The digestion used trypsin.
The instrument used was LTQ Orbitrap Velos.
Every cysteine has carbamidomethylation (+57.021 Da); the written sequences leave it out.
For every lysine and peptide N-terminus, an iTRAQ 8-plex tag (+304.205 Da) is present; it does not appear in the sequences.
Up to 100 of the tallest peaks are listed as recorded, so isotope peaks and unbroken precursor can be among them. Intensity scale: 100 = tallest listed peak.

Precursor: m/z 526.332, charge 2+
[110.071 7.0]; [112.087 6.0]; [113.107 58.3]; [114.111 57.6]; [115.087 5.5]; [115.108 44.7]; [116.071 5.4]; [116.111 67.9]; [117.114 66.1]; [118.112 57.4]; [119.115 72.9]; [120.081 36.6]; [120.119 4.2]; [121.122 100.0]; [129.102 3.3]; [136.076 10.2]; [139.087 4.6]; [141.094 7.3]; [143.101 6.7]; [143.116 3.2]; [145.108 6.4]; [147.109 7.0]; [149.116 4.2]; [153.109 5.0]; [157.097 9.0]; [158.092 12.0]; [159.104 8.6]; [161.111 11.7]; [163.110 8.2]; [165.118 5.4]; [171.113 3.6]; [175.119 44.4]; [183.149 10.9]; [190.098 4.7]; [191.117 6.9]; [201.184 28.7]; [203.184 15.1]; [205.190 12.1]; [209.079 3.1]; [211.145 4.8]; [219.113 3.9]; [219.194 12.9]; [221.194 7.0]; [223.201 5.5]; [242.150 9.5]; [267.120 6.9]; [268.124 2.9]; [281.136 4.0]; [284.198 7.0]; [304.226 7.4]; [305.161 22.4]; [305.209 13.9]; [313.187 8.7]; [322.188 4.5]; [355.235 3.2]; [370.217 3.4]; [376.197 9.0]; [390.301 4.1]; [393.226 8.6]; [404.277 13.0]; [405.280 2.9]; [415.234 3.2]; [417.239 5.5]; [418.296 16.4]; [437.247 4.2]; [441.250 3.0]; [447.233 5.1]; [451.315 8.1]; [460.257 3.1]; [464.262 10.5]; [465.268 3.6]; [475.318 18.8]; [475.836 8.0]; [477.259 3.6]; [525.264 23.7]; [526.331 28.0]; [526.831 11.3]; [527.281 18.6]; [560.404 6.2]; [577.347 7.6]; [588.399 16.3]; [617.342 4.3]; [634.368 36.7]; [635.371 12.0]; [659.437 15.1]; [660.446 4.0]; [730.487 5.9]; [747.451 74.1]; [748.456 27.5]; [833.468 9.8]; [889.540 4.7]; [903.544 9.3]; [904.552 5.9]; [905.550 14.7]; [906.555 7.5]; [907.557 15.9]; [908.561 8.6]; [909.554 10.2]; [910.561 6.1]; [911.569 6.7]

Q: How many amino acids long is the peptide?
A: 7 amino acid residues.

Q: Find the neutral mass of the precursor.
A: The value is 1050.649 Da, the product of (m/z − 1.00728) and 2.

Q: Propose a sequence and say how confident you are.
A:
1. LGLAAFR, probability 99%

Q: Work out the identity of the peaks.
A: [(175.119, "y1 +R"), (322.188, "y2 +F"), (393.226, "y3 +A"), (464.262, "y4 +A"), (577.347, "y5 +L"), (634.368, "y6 +G"), (418.296, "b1 +L"), (475.318, "b2 +G"), (588.399, "b3 +L"), (659.437, "b4 +A"), (158.092, "y1-17"), (305.161, "y2-17"), (376.197, "y3-17"), (447.233, "y4-17"), (617.342, "y6-17"), (390.301, "a1"), (560.404, "a3"), (526.331, "p^2"), (242.150, "int GLA"), (313.187, "int GLAA"), (112.087, "immonium R-17"), (113.107, "reporter ion"), (114.111, "reporter ion"), (115.108, "reporter ion"), (116.111, "reporter ion"), (117.114, "reporter ion"), (118.112, "reporter ion"), (119.115, "reporter ion"), (120.119, "reporter ion"), (121.122, "reporter ion"), (465.268, "y4+i"), (526.831, "p^2+i"), (635.371, "y6+i"), (660.446, "b4+i")]

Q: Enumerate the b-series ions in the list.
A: b1, b2, b3 and b4.

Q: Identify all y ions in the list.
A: y1, y2, y3, y4, y5 and y6.